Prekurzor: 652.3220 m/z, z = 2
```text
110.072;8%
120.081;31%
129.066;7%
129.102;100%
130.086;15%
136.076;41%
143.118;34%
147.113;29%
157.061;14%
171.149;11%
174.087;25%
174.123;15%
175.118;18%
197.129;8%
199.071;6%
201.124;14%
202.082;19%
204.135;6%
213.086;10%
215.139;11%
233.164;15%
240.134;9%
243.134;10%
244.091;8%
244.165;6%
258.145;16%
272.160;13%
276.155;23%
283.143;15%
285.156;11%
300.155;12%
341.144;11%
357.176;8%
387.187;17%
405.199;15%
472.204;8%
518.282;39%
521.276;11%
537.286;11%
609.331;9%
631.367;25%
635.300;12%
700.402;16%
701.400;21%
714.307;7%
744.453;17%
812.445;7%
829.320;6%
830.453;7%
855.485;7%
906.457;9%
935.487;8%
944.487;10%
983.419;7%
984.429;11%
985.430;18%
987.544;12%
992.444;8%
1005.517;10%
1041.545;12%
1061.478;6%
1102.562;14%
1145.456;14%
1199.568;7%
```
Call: NSDDQLILEEK (very strong, 99%)
Modifications: none | Molecular formula: C54H90N14O23 | Error: -0.7 ppm | Matched intensity: 40% | Source protein: FAS1 domain-containing protein (GEV33_005403, A0A8J6LCP7) | Position in protein: 304-314 | Neutral mass: 1302.629 Da | Stretches of unproven order: N1-S2, D4-Q5
Explained peaks:
- y1, 147.113
- y2, 276.155
- y3, 405.199
- y4, 518.282
- y5, 631.367
- y6, 744.453
- y8, 987.544
- y9, 1102.562
- b2, 202.082
- y1-H2O, 129.102
- y1-NH3, 130.086
- y2-H2O, 258.145
- y3-H2O, 387.187
- y7-NH3, 855.485
- a2, 174.087
- internal DQL, 357.176
- internal DDQL, 472.204

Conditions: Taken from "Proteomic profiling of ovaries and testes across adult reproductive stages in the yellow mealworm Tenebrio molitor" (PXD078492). The sample derives from Tenebrio molitor. The sample: material: ovary; time: 1 days post-eclosion. The enzyme used for digestion was trypsin. Recorded with HCD fragmentation (instrument: Q Exactive HF).